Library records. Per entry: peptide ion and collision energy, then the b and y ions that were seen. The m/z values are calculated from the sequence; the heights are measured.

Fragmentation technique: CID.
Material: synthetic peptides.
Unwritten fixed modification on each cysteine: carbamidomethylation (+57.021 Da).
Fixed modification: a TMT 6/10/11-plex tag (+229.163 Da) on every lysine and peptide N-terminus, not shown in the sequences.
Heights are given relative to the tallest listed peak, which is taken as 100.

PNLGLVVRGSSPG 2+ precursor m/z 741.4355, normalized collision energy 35
1) 260.124 : 3 y3
2) 327.223 : 1 b1
3) 436.253 : 1 y9++
4) 441.266 : 42 b2
5) 539.850 : 63 b8++
6) 554.350 : 46 b3
7) 560.279 : 18 y6
8) 568.361 : 7 b9++
9) 578.328 : 3 y12++
10) 611.371 : 51 b4
11) 655.393 : 84 b11++
12) 659.347 : 29 y7
13) 703.919 : 66 b12++
14) 724.456 : 58 b5
15) 758.416 : 23 y8
16) 823.524 : 78 b6
17) 871.500 : 15 y9
18) 922.592 : 48 b7
19) 928.521 : 100 y10
20) 1041.605 : 27 y11
21) 1078.693 : 2 b8
22) 1135.715 : 2 b9
23) 1155.648 : 18 y12
24) 1222.747 : 5 b10
25) 1309.779 : 15 b11

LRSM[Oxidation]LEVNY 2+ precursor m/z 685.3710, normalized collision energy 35
1) 488.278 : 25 b6++
2) 537.813 : 17 b7++
3) 594.834 : 100 b8++
4) 975.549 : 8 b6
5) 1074.618 : 17 b7

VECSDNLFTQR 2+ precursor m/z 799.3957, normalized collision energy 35
1) 303.178 : 1 y2
2) 329.239 : 15 b1
3) 404.225 : 4 y3
4) 458.281 : 19 b2
5) 551.294 : 6 y4
6) 618.312 : 8 b3
7) 635.280 : 2 y10++
8) 664.378 : 4 y5
9) 705.344 : 6 b4
10) 778.421 : 100 y6
11) 820.371 : 77 b5
12) 893.448 : 5 y7
13) 934.414 : 18 b6
14) 980.480 : 9 y8
15) 1047.498 : 24 b7
16) 1140.510 : 22 y9
17) 1194.566 : 20 b8
18) 1269.553 : 29 y10
19) 1295.614 : 6 b9
20) 1423.672 : 9 b10